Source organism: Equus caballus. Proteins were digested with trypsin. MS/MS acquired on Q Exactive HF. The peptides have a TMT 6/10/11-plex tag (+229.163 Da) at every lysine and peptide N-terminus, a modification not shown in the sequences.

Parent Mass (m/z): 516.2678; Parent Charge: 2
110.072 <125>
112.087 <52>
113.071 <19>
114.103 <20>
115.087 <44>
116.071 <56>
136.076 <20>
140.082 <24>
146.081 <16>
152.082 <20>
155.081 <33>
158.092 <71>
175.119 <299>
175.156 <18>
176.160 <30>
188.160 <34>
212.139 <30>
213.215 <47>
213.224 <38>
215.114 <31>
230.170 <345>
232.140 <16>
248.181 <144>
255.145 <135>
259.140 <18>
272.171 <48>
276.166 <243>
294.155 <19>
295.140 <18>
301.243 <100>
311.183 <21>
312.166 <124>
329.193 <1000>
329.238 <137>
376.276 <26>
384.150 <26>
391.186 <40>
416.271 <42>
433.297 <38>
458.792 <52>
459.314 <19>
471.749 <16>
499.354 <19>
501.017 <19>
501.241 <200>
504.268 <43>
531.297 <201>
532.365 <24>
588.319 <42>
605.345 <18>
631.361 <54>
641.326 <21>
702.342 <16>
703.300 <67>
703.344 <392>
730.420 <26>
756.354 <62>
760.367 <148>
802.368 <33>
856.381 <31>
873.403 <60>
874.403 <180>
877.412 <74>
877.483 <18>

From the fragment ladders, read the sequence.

The precursor's neutral mass is 1030.521 Da, given m/z 516.2678 and charge 2+.

y-ion ladder, read starting at the C-terminus, from H2O plus a proton (19.018):
y1 175.119: +156.101 = R
y2 272.171: +97.052 = P
y3 329.193: +57.022 = G
y5 501.241: +172.048 = a mass that would fit D + G
y7 703.300: +202.059 = a mass that would fit A + M, or C + V, or D + S
Delta mass, final y ion to intact peptide (MH+): 328.23 = V with the terminal +229.16

The b-ion series, read from the N-terminus, with a start of 1.007 (one proton):
b1 329.238: +328.231 = V with the terminal +229.16
b2 416.271: +87.033 = S
b3 531.297: +115.026 = D
b4 588.319: +57.022 = G
b5 703.344: +115.025 = D
b6 760.367: +57.023 = G
From the final b ion to the full peptide (MH+, water subtracted): 253.15 = a mass that would fit P + R

Result: VSDGDGPR, 1030.525 Da (calculated).

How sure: firm
Annotated peaks: y1 175.12; y2 272.17; y3 329.19; y5 501.24; y7 703.30; b1 329.24; b2 416.27; b3 531.30; b4 588.32; b5 703.34; b6 760.37; y1-NH3 158.09; y2-NH3 255.15; y3-H2O 311.18; y3-NH3 312.17; a1 301.24; internal GP 155.08; imm. R-NH3 112.09; whole tag 230.17